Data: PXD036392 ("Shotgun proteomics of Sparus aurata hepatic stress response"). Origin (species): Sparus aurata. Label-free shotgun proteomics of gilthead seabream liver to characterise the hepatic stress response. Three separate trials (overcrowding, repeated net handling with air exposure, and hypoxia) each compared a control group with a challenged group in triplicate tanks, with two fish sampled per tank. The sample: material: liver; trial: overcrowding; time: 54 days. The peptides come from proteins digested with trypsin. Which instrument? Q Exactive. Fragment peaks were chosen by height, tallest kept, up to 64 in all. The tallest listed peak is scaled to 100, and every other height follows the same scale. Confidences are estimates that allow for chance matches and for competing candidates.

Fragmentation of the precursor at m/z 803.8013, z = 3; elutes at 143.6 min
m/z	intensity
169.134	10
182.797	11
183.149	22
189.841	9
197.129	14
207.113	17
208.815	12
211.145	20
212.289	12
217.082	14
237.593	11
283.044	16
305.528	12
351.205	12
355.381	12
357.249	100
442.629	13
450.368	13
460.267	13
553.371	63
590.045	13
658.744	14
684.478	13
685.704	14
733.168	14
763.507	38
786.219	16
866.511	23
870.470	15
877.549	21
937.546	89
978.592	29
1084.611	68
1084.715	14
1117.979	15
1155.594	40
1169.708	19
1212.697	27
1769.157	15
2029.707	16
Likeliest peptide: AVVREPLTAFISFTNPLPVPLK
Probability: 90%
Mods: none | Elemental formula: C115H185N27O29 | Calculated monoisotopic mass: 2408.3832 Da | Share of listed intensity explained: 59% | Cleavages seen: 9 of 21 | Protein match: protein-glutamine gamma-glutamyltransferase (tgm2l, A0A671VEC6)
Peak identities: internal PV-CO 169.134, internal PL-CO 183.149, internal PV 197.129, internal PL 211.145, y3 357.249, b9-H2O++ 460.267, y5 553.371, y7 763.507, b8 866.511, y8 877.549, b9 937.546, y9 978.592, b10 1084.611, y11 1212.697